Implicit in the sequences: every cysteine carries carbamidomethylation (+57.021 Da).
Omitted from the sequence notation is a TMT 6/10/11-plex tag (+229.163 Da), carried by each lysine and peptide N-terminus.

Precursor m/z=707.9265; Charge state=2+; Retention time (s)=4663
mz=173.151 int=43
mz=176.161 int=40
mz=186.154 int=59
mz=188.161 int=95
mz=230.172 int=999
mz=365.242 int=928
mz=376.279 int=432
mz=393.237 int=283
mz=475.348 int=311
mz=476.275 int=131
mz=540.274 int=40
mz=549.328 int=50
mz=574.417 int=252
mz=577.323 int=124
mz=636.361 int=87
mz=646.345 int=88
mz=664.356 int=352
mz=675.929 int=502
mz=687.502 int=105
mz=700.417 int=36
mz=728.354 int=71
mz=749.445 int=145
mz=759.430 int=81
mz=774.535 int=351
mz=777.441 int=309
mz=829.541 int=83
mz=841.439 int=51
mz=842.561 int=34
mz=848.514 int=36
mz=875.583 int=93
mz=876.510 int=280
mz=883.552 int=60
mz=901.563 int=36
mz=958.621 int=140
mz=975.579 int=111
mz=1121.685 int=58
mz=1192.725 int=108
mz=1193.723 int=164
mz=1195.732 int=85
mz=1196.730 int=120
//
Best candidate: YM(+15.99)TSIVVK
Reliability: 0.99
Modified residues: oxidation on M2; Elemental formula: C59[13C]8H113N11[15N]2O17S; Precursor error: +5.5 ppm; Backbone bonds with an ion: 7 of 7; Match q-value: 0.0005; Source protein: Major membrane immunogen, membrane-anchored lipoprotein (Dhaf_1503, B8FP30); Protein's organism: Desulfitobacterium hafniense; Neutral mass: 1413.838 Da
Peaks accounted for: 230.172 [whole tag] | 365.242 [a1+] | 675.929 [precursor-CH4SO++] | 376.279 [y1+] | 664.356 [b4-CH4SO+] | 774.535 [y5+] | 475.348 [y2+] | 777.441 [b5-CH4SO+] | 393.237 [b1+] | 876.510 [b6-CH4SO+] | 574.417 [y3+] | 958.621 [y7-CH4SO+] | 476.275 [b2-CH4SO+] | 577.323 [b3-CH4SO+] | 975.579 [b7-CH4SO+] | 687.502 [y4+] | 875.583 [y6+] | 728.354 [b4+] | 841.439 [b5+] | 540.274 [b2+]

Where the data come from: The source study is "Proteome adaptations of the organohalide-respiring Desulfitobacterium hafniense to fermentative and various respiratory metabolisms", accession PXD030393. Sample source (organism): Desulfitobacterium hafniense DCB-2. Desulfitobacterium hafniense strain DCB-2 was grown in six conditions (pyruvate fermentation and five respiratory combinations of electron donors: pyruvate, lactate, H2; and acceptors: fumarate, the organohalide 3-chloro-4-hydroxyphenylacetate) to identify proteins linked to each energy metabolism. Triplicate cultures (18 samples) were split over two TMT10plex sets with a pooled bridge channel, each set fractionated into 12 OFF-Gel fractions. Recorded for this sample: strain: DCB-2; material: cells; extract: OFF-Gel peptide fraction; fraction: 12. Enzyme: trypsin. MS2 spectra: HCD, acquired on Orbitrap Fusion Lumos.